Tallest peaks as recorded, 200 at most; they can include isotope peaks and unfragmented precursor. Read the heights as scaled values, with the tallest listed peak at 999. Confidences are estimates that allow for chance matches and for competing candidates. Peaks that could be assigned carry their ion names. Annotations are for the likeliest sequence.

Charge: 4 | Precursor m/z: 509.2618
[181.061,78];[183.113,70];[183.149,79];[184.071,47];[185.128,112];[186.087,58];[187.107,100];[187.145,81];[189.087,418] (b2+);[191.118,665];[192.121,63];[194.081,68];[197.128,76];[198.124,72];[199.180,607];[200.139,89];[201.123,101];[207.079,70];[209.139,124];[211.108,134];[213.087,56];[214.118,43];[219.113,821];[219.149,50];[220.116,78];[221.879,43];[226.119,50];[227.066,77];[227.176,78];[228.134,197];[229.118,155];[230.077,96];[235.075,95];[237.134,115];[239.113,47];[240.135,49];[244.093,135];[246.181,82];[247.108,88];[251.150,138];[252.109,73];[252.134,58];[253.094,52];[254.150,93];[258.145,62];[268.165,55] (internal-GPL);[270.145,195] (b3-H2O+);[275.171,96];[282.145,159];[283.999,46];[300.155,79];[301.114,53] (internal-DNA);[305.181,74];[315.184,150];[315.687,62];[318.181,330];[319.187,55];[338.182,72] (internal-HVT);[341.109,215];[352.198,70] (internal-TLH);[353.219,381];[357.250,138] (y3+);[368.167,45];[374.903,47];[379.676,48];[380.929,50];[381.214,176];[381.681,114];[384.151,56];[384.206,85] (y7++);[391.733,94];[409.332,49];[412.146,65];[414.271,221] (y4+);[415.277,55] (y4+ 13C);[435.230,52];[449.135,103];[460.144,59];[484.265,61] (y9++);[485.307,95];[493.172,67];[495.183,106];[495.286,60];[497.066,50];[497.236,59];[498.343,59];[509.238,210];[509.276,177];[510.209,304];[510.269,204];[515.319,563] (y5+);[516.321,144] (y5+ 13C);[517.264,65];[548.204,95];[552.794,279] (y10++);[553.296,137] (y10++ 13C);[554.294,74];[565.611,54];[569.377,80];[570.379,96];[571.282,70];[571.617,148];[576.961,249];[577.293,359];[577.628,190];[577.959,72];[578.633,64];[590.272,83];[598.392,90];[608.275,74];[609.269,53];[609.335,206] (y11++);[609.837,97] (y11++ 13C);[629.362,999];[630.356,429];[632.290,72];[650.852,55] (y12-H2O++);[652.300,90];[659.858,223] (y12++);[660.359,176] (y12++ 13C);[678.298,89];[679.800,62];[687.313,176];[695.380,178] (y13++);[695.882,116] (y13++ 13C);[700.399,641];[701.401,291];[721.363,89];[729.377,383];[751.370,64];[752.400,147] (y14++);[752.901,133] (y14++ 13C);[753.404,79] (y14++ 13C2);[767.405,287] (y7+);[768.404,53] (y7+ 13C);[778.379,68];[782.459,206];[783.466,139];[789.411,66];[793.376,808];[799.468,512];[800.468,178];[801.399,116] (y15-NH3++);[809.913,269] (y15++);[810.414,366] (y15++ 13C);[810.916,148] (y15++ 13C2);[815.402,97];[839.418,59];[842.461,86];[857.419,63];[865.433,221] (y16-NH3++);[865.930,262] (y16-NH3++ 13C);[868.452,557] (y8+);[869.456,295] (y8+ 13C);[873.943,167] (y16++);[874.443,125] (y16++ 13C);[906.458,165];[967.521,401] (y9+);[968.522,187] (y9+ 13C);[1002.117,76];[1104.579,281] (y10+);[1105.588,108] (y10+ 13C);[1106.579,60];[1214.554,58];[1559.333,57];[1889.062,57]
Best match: TSVQDNATLHVTHDTGPLK
Certainty: secure, 99%
Formula: C86H140N26O31 | Precursor error: +0.2 ppm | Share of listed intensity explained: 31% | Protein: Acetyltransferase, CysE/LacA/LpxA/NodL family (CT1899, Q8KB90) | Order not fixed by the main ion series: T1-S2, H13-D14, P17-K19

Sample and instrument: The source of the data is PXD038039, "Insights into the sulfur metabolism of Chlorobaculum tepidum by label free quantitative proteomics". The specimen is from Chlorobaculum tepidum TLS. Recorded for this sample: material: whole cell lysate; time: 40 hours post incubation. For digestion, trypsin was used. The spectra were recorded with HCD fragmentation.